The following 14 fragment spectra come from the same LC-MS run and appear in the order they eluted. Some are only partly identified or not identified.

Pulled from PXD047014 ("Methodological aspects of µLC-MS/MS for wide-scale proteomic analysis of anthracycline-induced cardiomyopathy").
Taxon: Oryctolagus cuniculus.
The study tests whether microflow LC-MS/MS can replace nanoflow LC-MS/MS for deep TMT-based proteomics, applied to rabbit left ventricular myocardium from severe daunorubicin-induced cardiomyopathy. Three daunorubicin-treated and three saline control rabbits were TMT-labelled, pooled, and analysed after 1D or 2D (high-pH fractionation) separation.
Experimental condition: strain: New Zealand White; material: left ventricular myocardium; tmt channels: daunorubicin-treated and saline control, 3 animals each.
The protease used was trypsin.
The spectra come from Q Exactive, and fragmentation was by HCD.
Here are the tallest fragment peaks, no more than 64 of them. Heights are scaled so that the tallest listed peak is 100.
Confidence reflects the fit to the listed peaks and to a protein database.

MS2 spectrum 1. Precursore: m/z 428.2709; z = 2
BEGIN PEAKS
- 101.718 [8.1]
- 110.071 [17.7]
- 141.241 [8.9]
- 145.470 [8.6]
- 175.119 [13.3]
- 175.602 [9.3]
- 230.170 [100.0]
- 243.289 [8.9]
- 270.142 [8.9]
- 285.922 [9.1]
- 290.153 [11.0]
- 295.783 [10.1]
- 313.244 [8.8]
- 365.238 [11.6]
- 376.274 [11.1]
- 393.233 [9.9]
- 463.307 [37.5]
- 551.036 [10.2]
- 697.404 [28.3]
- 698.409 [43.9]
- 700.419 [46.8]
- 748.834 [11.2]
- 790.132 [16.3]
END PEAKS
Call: unidentified

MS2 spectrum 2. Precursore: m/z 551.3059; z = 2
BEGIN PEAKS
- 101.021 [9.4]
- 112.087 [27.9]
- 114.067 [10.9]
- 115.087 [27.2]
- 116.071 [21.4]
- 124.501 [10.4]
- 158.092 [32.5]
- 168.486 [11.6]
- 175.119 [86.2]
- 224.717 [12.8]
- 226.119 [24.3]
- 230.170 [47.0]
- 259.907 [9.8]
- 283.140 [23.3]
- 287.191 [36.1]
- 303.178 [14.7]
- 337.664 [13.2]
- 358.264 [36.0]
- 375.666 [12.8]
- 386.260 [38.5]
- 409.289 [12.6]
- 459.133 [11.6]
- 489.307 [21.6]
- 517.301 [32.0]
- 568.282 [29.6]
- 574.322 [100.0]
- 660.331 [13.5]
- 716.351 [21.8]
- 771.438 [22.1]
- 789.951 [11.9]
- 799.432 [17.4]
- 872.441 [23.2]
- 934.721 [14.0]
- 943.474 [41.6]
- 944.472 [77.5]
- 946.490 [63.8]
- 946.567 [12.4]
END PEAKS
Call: [+229.1629]-GVMGPQGAR, probability 85%
Mass error: +0.8 ppm
Matched intensity: 59%
Fragment matches: 175.119 [y1], 303.178 [y3], 716.351 [y7], 287.191 [b1], 386.260 [b2], 517.301 [b3], 574.322 [b4], 799.432 [b6], 158.092 [y1-NH3], 568.282 [y6-NH3], 358.264 [a2], 489.307 [a3], 771.438 [a6], 226.119 [internal PQ], 283.140 [internal GPQ], 112.087 [imm. R-NH3], 230.170 [tag ion]

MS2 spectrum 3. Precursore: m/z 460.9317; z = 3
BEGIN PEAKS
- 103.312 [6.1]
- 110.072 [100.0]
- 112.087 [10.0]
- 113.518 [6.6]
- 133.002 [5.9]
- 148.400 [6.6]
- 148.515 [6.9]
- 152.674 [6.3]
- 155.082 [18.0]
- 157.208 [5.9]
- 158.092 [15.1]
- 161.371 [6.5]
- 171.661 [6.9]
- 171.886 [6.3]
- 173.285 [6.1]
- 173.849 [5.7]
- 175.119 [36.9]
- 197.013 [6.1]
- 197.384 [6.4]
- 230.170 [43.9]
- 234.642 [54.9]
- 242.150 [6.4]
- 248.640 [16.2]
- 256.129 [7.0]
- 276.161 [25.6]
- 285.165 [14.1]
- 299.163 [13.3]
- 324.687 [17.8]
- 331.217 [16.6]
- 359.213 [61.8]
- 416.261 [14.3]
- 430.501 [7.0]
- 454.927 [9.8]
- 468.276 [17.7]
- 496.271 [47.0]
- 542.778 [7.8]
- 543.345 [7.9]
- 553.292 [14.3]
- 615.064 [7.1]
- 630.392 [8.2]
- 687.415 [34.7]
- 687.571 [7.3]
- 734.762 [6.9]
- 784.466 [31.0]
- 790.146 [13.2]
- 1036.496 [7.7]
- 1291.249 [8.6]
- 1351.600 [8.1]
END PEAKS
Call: [+229.1629]-EHTPGTLQLR, probability 90%
Mass error: +0.6 ppm
Matched intensity: 63%
Fragment matches: 175.119 [y1], 416.261 [y3], 630.392 [y5], 687.415 [y6], 784.466 [y7], 359.213 [b1], 496.271 [b2], 248.640 [b2 2+], 299.163 [b3 2+], 158.092 [y1-NH3], 331.217 [a1], 468.276 [a2], 454.927 [precursor-H2O 3+], 155.082 [internal PG], 242.150 [internal LQ], 256.129 [internal TPG], 110.072 [imm. H], 112.087 [imm. R-NH3], 230.170 [tag ion]

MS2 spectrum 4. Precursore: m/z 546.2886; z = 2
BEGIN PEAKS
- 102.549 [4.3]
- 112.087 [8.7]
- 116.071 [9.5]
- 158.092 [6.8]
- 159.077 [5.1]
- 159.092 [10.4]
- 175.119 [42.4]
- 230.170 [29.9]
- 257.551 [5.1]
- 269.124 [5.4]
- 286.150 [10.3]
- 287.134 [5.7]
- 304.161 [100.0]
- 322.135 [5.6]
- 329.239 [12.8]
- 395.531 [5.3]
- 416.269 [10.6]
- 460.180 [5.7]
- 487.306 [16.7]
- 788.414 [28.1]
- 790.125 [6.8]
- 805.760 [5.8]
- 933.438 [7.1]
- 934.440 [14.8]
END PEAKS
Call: unidentified

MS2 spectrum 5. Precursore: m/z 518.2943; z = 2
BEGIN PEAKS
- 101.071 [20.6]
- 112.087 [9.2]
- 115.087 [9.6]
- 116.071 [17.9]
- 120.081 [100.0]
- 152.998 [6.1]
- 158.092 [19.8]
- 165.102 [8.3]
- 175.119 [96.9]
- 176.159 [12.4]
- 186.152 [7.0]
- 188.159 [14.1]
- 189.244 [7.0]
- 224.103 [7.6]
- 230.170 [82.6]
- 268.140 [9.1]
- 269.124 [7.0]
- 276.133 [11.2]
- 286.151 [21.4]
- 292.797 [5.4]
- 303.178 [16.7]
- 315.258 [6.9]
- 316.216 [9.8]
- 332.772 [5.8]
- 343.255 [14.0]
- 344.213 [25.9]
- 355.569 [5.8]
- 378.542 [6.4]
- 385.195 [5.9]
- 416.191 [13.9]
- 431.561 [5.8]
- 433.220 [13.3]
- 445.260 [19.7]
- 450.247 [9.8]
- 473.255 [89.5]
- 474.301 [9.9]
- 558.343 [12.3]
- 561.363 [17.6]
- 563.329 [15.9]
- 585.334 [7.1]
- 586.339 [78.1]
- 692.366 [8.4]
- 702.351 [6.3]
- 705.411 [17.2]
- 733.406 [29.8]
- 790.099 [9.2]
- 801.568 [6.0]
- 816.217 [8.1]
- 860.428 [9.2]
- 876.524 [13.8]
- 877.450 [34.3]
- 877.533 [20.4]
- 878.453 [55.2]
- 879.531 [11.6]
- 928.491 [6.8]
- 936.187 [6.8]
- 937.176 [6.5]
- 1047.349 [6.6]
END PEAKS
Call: [+229.1629]-ADGLFQR, probability 30%
Fragment matches: 175.119 [y1], 303.178 [y2], 450.247 [y3], 563.329 [y4], 473.255 [b3], 586.339 [b4], 733.406 [b5], 158.092 [y1-NH3], 286.151 [y2-NH3], 433.220 [y3-NH3], 445.260 [a3], 558.343 [a4], 705.411 [a5], 276.133 [internal FQ], 101.071 [imm. Q], 112.087 [imm. R-NH3], 120.081 [imm. F], 230.170 [tag ion]

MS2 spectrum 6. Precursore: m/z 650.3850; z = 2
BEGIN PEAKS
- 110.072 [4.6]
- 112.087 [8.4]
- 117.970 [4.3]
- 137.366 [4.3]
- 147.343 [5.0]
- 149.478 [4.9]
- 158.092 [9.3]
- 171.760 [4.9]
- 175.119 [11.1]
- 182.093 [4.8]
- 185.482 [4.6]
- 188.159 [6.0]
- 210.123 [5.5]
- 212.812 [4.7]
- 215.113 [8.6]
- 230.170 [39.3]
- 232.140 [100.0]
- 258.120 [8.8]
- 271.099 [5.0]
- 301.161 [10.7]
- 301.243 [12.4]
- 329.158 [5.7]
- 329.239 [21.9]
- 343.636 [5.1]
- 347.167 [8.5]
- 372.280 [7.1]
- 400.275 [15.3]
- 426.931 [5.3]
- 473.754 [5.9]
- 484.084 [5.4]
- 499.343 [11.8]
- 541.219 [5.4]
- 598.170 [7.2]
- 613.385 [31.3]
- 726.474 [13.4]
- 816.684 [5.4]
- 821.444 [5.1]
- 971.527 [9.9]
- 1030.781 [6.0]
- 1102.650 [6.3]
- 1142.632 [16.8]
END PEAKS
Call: [+229.1629]-AVVQVPTGSGR, probability 45%; [+229.1629]-VAVQVPTGSGR, probability 25%
The peaks leave doubt about the order of one residue pair.
Fragment matches under the best match: 175.119 [y1], 232.140 [y2], 400.275 [b2], 499.343 [b3], 726.474 [b5], 158.092 [y1-NH3], 215.113 [y2-NH3], 301.161 [y3-H2O], 372.280 [a2], 112.087 [imm. R-NH3], 230.170 [tag ion]

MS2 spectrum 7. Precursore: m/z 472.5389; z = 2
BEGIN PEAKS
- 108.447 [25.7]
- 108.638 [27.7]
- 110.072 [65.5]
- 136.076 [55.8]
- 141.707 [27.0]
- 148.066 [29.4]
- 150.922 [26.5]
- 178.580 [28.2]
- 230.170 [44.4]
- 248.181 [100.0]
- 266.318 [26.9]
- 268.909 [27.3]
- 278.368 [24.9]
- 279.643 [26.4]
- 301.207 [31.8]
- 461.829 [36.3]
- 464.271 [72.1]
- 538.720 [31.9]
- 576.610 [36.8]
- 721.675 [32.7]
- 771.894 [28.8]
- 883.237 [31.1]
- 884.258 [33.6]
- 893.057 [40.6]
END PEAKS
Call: no peptide assigned

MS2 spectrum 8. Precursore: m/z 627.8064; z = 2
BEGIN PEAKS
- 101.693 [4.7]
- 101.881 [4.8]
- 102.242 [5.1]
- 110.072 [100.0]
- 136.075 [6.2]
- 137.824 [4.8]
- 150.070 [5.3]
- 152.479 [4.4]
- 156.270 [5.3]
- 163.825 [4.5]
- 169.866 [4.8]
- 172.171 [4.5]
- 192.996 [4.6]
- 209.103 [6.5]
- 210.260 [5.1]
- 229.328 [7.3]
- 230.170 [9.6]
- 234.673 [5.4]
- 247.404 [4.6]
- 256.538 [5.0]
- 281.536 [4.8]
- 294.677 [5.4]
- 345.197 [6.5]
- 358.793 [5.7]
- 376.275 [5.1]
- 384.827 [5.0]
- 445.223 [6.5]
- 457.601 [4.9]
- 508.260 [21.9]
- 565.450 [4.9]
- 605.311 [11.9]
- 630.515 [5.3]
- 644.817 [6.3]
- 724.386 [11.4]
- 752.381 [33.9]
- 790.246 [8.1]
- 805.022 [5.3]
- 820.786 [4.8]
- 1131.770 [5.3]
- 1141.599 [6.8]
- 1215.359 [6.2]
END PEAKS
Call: [+229.1629]-DYPFHAEF, probability 45%
Fragment matches: 345.197 [b1], 508.260 [b2], 605.311 [b3], 752.381 [b4], 445.223 [b5 2+], 724.386 [a4], 209.103 [internal HA], 110.072 [imm. H], 136.075 [imm. Y], 230.170 [tag ion]

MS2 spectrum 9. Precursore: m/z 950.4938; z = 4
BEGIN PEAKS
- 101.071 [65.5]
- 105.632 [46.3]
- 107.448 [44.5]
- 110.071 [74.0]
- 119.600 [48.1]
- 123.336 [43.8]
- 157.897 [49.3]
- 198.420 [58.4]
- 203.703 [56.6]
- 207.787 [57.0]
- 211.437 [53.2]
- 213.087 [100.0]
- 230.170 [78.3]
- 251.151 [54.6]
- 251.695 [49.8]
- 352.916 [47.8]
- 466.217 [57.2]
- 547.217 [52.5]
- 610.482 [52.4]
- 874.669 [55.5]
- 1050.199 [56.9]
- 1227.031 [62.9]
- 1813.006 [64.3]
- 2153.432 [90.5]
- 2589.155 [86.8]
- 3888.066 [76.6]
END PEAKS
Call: no reliable match

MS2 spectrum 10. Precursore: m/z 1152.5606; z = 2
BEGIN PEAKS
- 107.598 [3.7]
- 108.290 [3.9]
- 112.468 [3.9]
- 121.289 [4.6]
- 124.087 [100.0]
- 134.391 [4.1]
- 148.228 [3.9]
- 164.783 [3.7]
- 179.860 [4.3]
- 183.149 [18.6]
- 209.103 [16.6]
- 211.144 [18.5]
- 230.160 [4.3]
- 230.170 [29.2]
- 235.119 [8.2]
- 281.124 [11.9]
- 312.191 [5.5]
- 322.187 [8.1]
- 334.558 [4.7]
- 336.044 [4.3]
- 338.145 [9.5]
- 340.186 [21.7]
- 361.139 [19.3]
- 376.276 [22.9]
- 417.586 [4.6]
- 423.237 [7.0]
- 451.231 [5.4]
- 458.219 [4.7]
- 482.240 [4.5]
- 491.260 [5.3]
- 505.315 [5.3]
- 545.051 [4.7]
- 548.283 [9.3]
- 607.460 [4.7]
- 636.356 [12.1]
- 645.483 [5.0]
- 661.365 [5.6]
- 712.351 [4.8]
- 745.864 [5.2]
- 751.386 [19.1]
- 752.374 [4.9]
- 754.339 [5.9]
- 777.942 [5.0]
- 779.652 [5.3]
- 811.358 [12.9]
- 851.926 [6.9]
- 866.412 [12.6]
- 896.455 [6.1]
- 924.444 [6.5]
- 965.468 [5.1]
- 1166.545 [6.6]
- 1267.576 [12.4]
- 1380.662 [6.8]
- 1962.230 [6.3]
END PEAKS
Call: none found

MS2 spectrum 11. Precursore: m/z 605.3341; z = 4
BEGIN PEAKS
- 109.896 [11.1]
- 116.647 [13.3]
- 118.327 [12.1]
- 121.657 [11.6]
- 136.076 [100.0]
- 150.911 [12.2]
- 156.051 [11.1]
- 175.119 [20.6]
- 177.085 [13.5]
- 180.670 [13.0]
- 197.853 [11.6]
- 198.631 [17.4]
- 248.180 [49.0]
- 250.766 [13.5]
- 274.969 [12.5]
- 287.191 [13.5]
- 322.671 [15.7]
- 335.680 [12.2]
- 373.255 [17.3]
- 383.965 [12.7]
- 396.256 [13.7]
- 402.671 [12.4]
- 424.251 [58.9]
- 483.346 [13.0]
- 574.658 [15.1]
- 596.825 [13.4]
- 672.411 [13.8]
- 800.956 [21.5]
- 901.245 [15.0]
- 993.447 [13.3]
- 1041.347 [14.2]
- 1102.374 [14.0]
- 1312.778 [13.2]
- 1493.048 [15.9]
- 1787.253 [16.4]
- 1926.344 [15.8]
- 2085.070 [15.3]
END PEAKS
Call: not identified

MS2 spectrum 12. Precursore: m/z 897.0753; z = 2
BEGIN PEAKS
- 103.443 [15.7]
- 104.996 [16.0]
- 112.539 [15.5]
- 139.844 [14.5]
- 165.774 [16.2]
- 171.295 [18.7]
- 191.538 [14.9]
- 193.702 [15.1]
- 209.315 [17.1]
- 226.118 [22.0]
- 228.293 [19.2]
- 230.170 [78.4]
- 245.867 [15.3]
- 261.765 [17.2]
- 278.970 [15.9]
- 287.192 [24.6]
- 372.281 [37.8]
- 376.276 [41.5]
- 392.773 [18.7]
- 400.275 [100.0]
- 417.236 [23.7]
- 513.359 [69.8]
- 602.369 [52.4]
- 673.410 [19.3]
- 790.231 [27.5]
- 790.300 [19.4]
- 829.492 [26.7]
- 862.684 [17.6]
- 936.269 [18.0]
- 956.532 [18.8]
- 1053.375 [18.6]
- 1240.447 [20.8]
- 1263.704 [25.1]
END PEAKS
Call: [+229.1629]-GLIPQLIGVAPEK[+229.1629], probability 50%; [+229.1629]-GLLPQLLGVAPEK[+229.1629], probability 15%
The sequence fits with Ile and with Leu.
Fragment matches under the best match: 376.276 [y1], 602.369 [y3], 673.410 [y4], 829.492 [y6], 287.192 [b1], 400.275 [b2], 513.359 [b3], 372.281 [a2], 226.118 [internal PQ], 230.170 [tag ion]

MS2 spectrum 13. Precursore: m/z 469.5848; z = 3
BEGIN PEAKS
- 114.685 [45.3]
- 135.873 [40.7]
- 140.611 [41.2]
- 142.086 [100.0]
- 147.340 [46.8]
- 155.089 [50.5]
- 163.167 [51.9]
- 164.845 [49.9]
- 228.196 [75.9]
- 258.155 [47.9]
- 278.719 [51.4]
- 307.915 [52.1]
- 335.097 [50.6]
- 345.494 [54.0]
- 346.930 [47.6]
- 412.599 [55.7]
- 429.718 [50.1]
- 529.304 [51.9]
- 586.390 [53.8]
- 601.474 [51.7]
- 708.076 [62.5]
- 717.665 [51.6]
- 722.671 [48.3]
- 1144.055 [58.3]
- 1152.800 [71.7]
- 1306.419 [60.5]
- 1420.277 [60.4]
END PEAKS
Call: no confident match

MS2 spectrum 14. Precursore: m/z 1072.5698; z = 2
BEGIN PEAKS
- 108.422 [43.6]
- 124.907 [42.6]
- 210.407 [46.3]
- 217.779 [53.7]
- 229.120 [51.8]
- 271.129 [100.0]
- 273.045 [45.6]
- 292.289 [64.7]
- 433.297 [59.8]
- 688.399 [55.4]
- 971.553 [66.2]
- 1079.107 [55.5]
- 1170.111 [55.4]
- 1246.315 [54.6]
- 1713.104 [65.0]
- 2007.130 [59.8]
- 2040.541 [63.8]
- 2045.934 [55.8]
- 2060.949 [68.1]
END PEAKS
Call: unassigned